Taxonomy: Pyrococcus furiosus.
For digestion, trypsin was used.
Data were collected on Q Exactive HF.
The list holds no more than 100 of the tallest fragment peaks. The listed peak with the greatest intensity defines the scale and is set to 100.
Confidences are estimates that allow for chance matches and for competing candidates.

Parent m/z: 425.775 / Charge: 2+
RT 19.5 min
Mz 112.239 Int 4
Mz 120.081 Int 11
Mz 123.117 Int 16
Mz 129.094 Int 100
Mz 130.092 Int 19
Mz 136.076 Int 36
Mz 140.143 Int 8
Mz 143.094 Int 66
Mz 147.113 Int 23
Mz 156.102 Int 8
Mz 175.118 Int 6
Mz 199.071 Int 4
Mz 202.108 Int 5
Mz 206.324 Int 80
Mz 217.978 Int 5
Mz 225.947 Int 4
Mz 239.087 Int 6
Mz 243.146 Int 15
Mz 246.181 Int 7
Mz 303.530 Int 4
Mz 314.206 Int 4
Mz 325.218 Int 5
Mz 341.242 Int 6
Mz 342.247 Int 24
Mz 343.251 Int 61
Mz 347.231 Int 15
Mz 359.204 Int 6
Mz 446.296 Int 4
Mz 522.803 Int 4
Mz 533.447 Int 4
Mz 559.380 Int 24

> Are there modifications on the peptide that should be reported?
No reportable modification.

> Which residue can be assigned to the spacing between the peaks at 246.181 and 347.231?
The match is threonine (T): gap 101.050, residue mass 101.048.

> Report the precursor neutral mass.
The neutral mass is 849.535 Da, from (m/z − 1.00728) × 2.

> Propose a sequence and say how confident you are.
YKIVTVK
Reliability: 98%

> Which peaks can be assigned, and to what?
147.113 y(1) | 246.181 y(2) | 347.231 y(3) | 446.296 y(4) | 559.380 y(5) | 136.076 immonium Y

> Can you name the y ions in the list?
y1, y2, y3, y4 and y5.

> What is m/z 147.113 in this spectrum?
It is y(1) at m/z 147.113: the last residue (K), charge 1+.